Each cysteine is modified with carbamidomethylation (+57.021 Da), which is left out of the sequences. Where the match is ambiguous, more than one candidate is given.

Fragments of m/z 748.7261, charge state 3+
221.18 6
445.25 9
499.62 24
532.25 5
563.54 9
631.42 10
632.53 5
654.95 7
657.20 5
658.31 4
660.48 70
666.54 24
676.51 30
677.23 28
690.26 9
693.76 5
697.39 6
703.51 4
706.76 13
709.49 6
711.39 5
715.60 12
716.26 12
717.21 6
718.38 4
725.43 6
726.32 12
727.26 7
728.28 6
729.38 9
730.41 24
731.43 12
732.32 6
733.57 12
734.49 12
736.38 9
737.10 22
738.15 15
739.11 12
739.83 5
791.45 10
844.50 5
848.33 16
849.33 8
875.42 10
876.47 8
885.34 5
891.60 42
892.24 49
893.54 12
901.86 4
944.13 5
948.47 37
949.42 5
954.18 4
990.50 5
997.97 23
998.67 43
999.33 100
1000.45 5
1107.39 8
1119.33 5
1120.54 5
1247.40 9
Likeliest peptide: TFTISNNDPEKPGVLQQSLR (99%)
PTMs: none
Chemical formula: C97H158N28O33
Theoretical neutral mass: 2243.1546 Da
Precursor error: +0.8 ppm
Explained intensity: 27%
Backbone bonds with an ion: 9 of 19
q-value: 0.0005
Species: Trypanosoma brucei
Measured neutral mass: 2243.156 Da
Residues whose order the peaks leave open: T1-F2, N6-D8, P12-L15, Q16-R20
Ions assigned:
a2	221.18
y9²⁺	499.62
y10²⁺	563.54
y5	631.42
y5 M+1	632.53
y12²⁺	676.51
y15²⁺	848.33
b8-H2O	875.42
y16²⁺	891.60
b8	893.54
y17²⁺	948.47
b9	990.50
y18²⁺	998.67

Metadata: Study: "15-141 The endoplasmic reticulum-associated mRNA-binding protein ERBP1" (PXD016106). Sample: Trypanosoma brucei. The study characterises the Trypanosoma brucei ER-associated mRNA-binding protein ERBP1. Proteins co-purifying with TAP-tagged ERBP1 from bloodstream-form cells were identified by LC-MS in three independent experiments, with TAP-GFP cell lines as control. Sample details: material: bloodstream-form cells, affinity-purified protein complexes; extract: tandem affinity purification eluate. Protease used: trypsin. The instrument was LTQ Orbitrap, and the fragmentation method was CID. Fragment tolerance: 0.5 m/z.